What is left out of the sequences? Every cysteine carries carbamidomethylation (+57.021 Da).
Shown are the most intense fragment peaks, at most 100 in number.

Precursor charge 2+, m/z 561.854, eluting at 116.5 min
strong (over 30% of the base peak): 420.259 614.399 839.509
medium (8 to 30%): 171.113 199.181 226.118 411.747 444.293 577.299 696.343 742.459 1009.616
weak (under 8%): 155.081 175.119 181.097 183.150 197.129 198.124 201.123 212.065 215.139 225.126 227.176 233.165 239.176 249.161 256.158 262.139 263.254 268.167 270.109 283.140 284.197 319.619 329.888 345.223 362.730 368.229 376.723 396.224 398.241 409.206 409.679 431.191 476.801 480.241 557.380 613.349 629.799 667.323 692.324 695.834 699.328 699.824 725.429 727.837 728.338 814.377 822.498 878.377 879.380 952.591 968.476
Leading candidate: IGLPQGIVGLR
Assignment confidence: 0.99
Calculated monoisotopic mass: 1121.6921 Da; Matched intensity: 69%; Bond coverage: 9 of 10; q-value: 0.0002; From protein: Cell division protein FtsA (ftsA, O66808); Location: 353-363; Measured neutral mass: 1121.693 Da; Order taken from the database: G9-L10
Matched peaks:
m/z 171.113: b2
m/z 175.119: y1
m/z 198.124: int PQ-CO
m/z 226.118: int PQ
m/z 268.167: int GLP
m/z 283.140: int PQG
m/z 284.197: b3
m/z 345.223: y3
m/z 396.224: int GLPQ
m/z 398.241: int QGIV
m/z 411.747: y8-NH3^2+
m/z 420.259: y8^2+
m/z 444.293: y4
m/z 476.801: y9^2+
m/z 557.380: y5
m/z 614.399: y6
m/z 725.429: y7-NH3
m/z 742.459: y7
m/z 839.509: y8
m/z 952.591: y9
m/z 1009.616: y10

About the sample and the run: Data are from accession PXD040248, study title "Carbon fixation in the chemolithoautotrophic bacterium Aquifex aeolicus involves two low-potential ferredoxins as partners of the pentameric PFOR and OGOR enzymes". The sample is from Aquifex aeolicus. Sample conditions: strain: VF5; material: cells; medium: SME mineral medium with H2/CO2 and thiosulfate; time: late exponential phase; extract: soluble fraction. Proteolytic enzyme: trypsin. MS instrument: Q Exactive | fragmentation: HCD.